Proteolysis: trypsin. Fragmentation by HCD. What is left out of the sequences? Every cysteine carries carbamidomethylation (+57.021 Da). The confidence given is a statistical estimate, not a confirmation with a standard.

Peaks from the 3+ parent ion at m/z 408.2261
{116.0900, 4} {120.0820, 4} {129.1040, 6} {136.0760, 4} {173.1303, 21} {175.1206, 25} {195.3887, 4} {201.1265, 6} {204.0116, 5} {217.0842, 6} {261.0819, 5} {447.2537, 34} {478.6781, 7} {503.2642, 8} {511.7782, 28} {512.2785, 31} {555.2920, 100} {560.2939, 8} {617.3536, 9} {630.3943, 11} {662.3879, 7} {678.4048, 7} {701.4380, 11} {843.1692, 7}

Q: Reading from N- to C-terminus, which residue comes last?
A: R, that is, arginine.

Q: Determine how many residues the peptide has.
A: It contains 10 residues.

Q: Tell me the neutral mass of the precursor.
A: In daltons, 1221.656, from (m/z − 1.00728) × 3.

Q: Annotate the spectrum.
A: [(175.12, "y1 +R"), (678.40, "y5"), (447.25, "y7++ +SQ"), (511.78, "y8++ +E"), (555.29, "y9++ +S"), (201.13, "b2 +LS"), (503.26, "y8-NH3++"), (173.13, "a2"), (217.08, "internal-SE"), (120.08, "imm(F)"), (512.28, "y8++ iso1")]

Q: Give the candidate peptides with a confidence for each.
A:
* LSESQLSFRR 99%

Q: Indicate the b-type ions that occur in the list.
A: b2.

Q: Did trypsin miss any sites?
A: 1 in total, after R9.